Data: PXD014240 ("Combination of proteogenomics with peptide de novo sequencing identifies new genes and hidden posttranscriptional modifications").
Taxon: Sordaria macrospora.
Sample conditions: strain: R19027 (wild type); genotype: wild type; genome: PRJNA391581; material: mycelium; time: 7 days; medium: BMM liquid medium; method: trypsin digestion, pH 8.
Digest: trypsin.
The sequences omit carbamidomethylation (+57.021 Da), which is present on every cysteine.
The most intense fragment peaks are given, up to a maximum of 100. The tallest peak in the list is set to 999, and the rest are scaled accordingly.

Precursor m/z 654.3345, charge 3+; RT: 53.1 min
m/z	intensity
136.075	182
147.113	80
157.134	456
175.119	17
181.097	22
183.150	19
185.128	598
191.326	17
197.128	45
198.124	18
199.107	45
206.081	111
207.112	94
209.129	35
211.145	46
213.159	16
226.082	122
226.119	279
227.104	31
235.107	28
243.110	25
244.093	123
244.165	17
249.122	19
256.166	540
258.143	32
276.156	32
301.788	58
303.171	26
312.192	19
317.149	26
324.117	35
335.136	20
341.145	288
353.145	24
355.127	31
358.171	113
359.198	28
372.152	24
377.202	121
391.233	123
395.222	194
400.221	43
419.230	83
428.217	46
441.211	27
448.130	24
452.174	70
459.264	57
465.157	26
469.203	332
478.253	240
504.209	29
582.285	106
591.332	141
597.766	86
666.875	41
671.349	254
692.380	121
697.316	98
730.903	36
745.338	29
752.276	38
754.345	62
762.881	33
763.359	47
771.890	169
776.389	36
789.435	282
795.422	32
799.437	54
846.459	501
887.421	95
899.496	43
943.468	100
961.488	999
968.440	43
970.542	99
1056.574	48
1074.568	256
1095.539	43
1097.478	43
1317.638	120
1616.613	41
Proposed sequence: ALAYPQDQLN(+0.98)GPTLTTEK
Estimated confidence: 99%
Mods: deamidation on N10; Molecular formula: C86H137N21O31; Theoretical neutral mass: 1959.9789 Da; Mass error: +1.4 ppm; Backbone bonds with an ion: 14 of 17; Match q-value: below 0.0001; Protein match: WSC domain-containing protein (SMACR_00130, A0A8S8ZNU3); Position in protein: 158-175; Neutral mass: 1959.982 Da
Annotation: 136.08 imm. Y, 147.11 y1, 157.13 a2, 181.10 int PT-H2O, 185.13 b2, 198.12 int PQ-CO, 199.11 int PT, 207.11 int AY-CO, 226.12 int PQ, 235.11 int AY, 244.09 int QD, 256.17 b3, 258.14 y2-H2O, 276.16 y2, 312.19 int PTL, 341.15 int PQD, 359.20 y3-H2O, 372.15 int QDQ, 377.20 y3, 391.23 a4, 395.22 y7^2, 419.23 b4, 469.20 int PQDQ, 478.25 y4, 504.21 int YPQD, 582.29 int PQDQL, 591.33 y5, 692.38 y6, 697.32 int PQDQLN(+0.98), 762.88 y14-H2O^2, 763.36 y14-NH3^2, 771.89 y14^2, 789.44 y7, 846.46 y8, 887.42 b8, 943.47 y9-H2O, 961.49 y9, 1056.57 y10-H2O, 1074.57 y10, 1317.64 y12